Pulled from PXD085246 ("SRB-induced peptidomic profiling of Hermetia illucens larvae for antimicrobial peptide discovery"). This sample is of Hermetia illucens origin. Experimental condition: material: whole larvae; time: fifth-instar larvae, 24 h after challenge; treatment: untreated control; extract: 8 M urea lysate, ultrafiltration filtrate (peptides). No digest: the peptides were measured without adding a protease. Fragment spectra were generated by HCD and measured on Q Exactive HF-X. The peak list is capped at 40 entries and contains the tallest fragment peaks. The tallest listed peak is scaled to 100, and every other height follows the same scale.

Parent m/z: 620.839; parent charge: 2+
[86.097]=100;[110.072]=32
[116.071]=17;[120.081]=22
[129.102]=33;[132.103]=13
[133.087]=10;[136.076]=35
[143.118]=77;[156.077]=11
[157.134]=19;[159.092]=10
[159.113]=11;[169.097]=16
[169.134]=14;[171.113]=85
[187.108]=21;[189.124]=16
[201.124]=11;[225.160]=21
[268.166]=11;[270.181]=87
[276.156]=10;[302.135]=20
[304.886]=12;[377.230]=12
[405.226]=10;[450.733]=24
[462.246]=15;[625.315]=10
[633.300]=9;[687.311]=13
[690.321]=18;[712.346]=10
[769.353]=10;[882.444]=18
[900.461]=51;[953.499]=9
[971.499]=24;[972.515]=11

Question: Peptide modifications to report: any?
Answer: No reportable modification.

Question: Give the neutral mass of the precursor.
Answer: Applying (m/z − 1.00728) × 2 yields 1239.663 Da.

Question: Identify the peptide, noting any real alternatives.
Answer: GLVAPLGHGYSGL (very strong)

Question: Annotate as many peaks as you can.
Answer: 132.103 [y1], 189.124 [y2], 276.156 [y3], 633.300 [y6], 690.321 [y7], 900.461 [y9], 450.733 [y9(2+)], 971.499 [y10], 171.113 [b2], 270.181 [b3], 882.444 [y9-H2O], 143.118 [a2], 169.097 [int AP], 268.166 [int VAP], 405.226 [int PLGH], 462.246 [int PLGHG], 625.315 [int PLGHGY], 86.097 [imm L/I], 110.072 [imm H], 136.076 [imm Y]

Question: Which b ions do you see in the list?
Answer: b2 and b3.